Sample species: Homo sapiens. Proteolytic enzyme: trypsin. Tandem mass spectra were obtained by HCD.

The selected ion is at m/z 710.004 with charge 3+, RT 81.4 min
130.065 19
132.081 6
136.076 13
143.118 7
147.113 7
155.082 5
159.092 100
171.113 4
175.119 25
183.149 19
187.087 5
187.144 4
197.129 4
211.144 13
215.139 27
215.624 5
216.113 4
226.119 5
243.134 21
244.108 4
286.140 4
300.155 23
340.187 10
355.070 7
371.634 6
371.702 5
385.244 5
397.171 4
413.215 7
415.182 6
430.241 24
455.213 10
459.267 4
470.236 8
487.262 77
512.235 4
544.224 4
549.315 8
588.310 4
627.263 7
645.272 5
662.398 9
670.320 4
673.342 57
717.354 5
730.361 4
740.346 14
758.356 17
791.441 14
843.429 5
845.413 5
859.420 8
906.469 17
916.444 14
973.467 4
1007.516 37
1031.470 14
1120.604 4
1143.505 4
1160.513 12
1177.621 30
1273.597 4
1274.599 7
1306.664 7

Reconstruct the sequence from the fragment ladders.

A neutral mass of 2126.990 Da follows from the precursor at m/z 710.004 with charge 3+.

y fragments, read from the C-terminus, starting with one water and one proton (19.018):
y1 175.119: +156.101 = R
y? 430.241: +255.122 = a gap that this step does not resolve
y? 487.262: +57.021 = G
y? 673.342: +186.080 = W
y? 859.420: +186.078 = W
y? 916.444: +57.024 = G
y? 1031.470: +115.026 = D
y? 1160.513: +129.043 = E
y? 1273.597: +113.084 = L/I
MH+ minus the last y ion: 854.40 = a gap that this step does not resolve

b ladder (N-terminus first), start = proton (1.007):
b2 286.140: +285.133 = perhaps E + R, or V + W (order unknown)
b3 415.182: +129.042 = E
b4 544.224: +129.042 = E
b5 645.272: +101.048 = T
b6 758.356: +113.084 = L/I

b 758.356 plus y 1273.597 differs from the neutral mass plus two protons by 97.05 = P

What the steps support is {285.133}EETLPLEDGWWG{255.122}R; they leave the rest open. I and L are not distinguished.

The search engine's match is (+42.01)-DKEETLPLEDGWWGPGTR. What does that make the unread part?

285.133: (+42.01)-DK, 285.132 by calculation
255.122: PGT, 255.122 by calculation
Total: 2126.991 Da calculated, 2126.990 Da from the precursor.

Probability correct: 99%
Peak assignments:
- y1, 175.12
- y4, 430.24
- y4^2, 215.62
- y5, 487.26
- y6, 673.34
- y7, 859.42
- y8, 916.44
- y9, 1031.47
- y10, 1160.51
- y11, 1273.60
- b2, 286.14
- b3, 415.18
- b4, 544.22
- b5, 645.27
- b6, 758.36
- y4-NH3, 413.22
- y5-NH3, 470.24
- b3-H2O, 397.17
- b5-H2O, 627.26
- b6-H2O, 740.35
- a6, 730.36
- int GP, 155.08
- int LP-CO, 183.15
- int TL-CO, 187.14
- int TL-H2O, 197.13
- int LP, 211.14
- int TL, 215.14
- int GW-CO, 216.11
- int LE, 243.13
- int GW, 244.11
- int PLE, 340.19
- int PLED, 455.21
- int PLEDG, 512.24
- immonium W, 159.09